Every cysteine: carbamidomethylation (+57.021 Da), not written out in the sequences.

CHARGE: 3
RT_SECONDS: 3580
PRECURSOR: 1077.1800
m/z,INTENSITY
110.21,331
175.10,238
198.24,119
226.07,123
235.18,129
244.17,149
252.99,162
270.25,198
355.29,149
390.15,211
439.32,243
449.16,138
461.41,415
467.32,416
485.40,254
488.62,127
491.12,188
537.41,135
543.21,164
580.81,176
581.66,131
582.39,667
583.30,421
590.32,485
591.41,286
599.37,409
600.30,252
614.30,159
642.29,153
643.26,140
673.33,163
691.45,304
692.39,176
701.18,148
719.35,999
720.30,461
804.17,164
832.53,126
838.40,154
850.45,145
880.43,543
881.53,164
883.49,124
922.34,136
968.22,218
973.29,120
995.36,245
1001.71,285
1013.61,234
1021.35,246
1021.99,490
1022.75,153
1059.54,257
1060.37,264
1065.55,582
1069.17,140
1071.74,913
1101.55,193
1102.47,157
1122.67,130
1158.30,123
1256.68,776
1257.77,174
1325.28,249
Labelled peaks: nothing assigned
Top candidate: none found

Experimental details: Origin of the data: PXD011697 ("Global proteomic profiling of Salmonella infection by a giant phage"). Peptides were generated by digestion with trypsin. The mass spectrometer used for acquisition was Orbitrap Fusion Lumos. Fragment masses are of low resolution, good to about 0.5 m/z.